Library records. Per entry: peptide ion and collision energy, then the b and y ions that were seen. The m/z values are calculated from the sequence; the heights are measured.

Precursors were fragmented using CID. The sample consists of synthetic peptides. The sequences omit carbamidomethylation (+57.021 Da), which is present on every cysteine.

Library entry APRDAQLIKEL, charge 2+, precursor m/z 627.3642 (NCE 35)
261.145 1 y2
308.207 1 y5^2
320.164 1 b6^2
325.198 1 b3
372.237 1 y6^2
376.706 4 b7^2
389.239 21 y3
433.248 3 b8^2
440.225 8 b4
465.269 1 y8^2
497.296 6 b9^2
502.324 6 y4
511.262 2 b5
543.319 4 y9^2
561.817 100 b10^2
591.846 2 y10^2
615.408 3 y5
639.321 6 b6
743.466 1 y6
752.405 23 b7
814.503 5 y7
865.489 85 b8
929.530 1 y8
993.584 14 b9
1085.631 1 y9
1122.627 1 b10

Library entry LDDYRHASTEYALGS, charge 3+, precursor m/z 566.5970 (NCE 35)
163.071 2 y2
229.118 1 b2
276.155 2 y3
332.158 1 b5^2
344.145 1 b3
347.193 1 y4
400.688 1 b6^2
436.206 2 b7^2
479.723 2 b8^2
510.256 1 y5
518.241 1 y10^2
530.246 1 b9^2
594.768 3 b10^2
596.291 1 y11^2
639.298 1 y6
663.310 1 b5
676.299 10 b11^2
677.823 2 y12^2
711.818 51 b12^2
740.346 3 y7
768.360 100 b13^2
792.850 1 y14^2
796.871 34 b14^2
800.369 1 b6
827.378 1 y8
871.406 1 b7
898.415 1 y9
958.438 1 b8
1059.485 1 b9
1188.528 1 b10
1422.628 1 b12

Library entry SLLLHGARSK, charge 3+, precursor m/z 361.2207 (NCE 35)
117.576 1 y2^2
147.113 1 y1
201.123 14 b2
231.145 1 y4^2
234.145 1 y2
259.656 1 y5^2
311.190 1 b6^2
314.207 2 b3
328.185 8 y6^2
384.727 14 y7^2
427.292 1 b4
441.269 100 y8^2
461.283 1 y4
468.275 1 b9^2
497.811 3 y9^2
518.305 2 y5
564.350 1 b5
621.372 1 b6
655.363 1 y6
692.409 1 b7
768.448 1 y7